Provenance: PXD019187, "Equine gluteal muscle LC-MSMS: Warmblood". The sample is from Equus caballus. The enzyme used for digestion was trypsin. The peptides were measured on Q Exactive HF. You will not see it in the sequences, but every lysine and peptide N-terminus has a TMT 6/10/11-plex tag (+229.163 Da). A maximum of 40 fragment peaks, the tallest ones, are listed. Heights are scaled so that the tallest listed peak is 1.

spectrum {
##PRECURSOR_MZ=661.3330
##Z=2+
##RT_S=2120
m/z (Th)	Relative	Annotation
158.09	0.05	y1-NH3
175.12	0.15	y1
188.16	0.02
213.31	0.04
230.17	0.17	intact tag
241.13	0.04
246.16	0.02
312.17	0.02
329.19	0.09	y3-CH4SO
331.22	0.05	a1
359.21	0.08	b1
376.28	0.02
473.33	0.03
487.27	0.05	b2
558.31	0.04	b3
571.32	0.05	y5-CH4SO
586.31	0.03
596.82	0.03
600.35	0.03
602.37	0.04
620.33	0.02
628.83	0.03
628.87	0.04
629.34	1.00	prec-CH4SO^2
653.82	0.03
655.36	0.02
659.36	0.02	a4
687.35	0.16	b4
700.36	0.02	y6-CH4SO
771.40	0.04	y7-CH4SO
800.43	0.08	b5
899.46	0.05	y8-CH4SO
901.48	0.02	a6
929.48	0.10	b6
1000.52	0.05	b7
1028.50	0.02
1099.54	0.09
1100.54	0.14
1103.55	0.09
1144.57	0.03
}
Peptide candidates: {"EQAELEAM(ox)R": "99%"}
Theoretical neutral mass: 1320.6547 Da
Precursor mass error: -2.4 ppm
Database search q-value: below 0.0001
Protein: Plectin (PLEC, A0A9L0RSR0)
Precursor neutral mass: 1320.651 Da
Residues whose order the peaks leave open: none